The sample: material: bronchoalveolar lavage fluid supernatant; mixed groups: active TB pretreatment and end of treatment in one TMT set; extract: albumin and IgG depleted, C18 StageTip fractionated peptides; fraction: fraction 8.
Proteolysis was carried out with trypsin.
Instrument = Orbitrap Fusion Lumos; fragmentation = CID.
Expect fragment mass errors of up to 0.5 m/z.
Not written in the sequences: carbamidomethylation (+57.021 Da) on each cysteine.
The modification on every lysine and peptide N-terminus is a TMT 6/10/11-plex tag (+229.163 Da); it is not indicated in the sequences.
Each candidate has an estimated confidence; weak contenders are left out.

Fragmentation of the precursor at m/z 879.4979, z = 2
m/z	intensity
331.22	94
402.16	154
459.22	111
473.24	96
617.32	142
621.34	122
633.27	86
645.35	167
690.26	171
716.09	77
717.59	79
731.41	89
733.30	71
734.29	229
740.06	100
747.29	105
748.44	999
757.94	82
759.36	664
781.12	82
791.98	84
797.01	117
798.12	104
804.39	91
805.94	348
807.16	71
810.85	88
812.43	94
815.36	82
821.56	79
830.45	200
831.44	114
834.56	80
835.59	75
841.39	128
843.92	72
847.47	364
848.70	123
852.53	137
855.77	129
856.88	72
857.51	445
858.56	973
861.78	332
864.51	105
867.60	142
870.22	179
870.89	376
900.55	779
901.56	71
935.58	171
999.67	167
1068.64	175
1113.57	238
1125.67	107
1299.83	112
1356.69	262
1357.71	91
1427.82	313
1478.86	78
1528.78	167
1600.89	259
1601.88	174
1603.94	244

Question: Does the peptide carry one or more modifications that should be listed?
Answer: No modification to report.

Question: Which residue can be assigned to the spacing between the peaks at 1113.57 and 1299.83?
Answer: The observed gap, 186.26, agrees with the residue mass of tryptophan (W), 186.08.

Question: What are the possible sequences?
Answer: TAGWNVPIGTLRPF [confident, 99%]

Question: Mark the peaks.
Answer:
331.22	b1
459.22	b3
617.32	a4
633.27	y5
645.35	b4
690.26	y6
731.41	a5
748.44	b12++
759.36	b5
797.01	b13++
830.45	a6
841.39	b6-NH3
858.56	b6
870.89	prec-H2O++
900.55	y8
901.56	y8 M+1
999.67	y9
1068.64	b8
1113.57	y10
1125.67	b9
1299.83	y11
1356.69	y12
1357.71	y12 M+1
1427.82	y13
1478.86	b12-NH3

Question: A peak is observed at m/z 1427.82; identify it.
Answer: m/z 1427.82 corresponds to y13, i.e. the last 13 residues (AGWNVPIGTLRPF), charge 1+.

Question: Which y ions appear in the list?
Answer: y5, y6, y8, y9, y10, y11, y12 and y13.